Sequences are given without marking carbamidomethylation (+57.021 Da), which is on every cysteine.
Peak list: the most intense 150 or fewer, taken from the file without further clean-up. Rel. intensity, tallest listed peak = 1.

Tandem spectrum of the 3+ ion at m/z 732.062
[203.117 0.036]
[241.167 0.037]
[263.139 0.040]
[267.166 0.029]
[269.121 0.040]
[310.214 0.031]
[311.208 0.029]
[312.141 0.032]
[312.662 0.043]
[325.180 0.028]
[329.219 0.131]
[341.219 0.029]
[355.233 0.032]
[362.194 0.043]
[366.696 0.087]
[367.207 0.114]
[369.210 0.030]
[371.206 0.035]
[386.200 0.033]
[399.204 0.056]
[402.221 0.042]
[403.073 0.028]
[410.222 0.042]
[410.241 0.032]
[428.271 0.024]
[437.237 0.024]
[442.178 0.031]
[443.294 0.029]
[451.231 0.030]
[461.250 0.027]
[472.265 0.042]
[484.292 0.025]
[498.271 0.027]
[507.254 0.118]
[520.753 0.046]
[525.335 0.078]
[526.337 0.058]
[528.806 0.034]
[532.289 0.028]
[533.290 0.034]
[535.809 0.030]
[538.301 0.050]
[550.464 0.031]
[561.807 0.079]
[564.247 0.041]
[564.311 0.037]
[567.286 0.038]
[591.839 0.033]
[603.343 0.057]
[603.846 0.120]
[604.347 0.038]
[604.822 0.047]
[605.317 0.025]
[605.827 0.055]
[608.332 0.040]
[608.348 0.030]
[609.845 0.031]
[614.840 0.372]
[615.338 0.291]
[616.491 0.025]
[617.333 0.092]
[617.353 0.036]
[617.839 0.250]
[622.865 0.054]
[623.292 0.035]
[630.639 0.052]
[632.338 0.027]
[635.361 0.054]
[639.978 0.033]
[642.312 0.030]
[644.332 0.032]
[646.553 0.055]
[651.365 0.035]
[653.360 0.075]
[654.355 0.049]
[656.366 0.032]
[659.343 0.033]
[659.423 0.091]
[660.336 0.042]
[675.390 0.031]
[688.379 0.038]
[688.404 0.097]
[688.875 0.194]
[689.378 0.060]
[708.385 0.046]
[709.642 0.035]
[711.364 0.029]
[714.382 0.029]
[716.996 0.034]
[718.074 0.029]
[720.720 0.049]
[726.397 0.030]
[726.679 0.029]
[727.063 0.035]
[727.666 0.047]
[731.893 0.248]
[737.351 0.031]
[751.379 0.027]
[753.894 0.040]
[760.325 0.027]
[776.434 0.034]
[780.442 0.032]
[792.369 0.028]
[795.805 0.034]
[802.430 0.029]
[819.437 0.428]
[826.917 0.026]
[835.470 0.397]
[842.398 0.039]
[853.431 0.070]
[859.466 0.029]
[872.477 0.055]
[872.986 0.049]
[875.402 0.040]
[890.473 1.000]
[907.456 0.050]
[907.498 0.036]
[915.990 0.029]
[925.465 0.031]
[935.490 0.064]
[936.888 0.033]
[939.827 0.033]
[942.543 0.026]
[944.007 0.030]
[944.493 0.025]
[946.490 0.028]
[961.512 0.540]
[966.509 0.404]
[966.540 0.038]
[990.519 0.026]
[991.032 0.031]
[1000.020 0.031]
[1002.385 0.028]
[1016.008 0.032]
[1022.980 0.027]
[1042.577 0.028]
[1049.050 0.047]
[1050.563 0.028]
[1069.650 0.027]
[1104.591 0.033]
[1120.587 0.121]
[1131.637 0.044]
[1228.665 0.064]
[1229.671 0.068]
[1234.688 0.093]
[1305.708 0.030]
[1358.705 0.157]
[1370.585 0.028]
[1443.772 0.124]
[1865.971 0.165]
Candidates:
* SKIPVYFMPGLAASPAIFER (confidence 99%)
PTMs: none; Molecular formula: C104H160N24O26S; Calculated monoisotopic mass: 2193.1656 Da; Matched intensity: 50%; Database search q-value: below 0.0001; Measured neutral mass: 2193.164 Da; Residues the ladder does not order: S1-I3, P4-V5, S14-P15, F18-R20
What each peak is:
263.139,VY internal
310.214,IPV internal
311.208,b3-H2O
329.219,b3
399.204,MPGL internal
410.222,y7++
410.241,PGLAA internal
442.178,YFM internal
451.231,y3
525.335,b5
528.806,y10-H2O++
532.289,b9++
564.311,y4
605.827,y12-H2O++
608.332,b11-H2O++
614.840,y12++
615.338,y12++ isotope
617.333,b11++
635.361,y5
688.379,b13++
688.404,b6
714.382,y6-H2O
726.397,precursor-NH3+++
753.894,y14++
819.437,y7
826.917,y15-NH3++
835.470,b7
872.477,b17++
872.986,b17++ isotope
890.473,y8
944.493,y9-NH3
961.512,y9
966.509,b8
1120.587,b10
1228.665,y12
1229.671,y12 isotope
1358.705,b13-NH3
1865.971,y17

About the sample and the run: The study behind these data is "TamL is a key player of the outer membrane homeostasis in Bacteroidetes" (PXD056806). The sample was obtained from Flavobacterium johnsoniae. Experimental condition: medium: CYE medium. Proteins were cut into peptides with trypsin. Recorded on timsTOF Pro.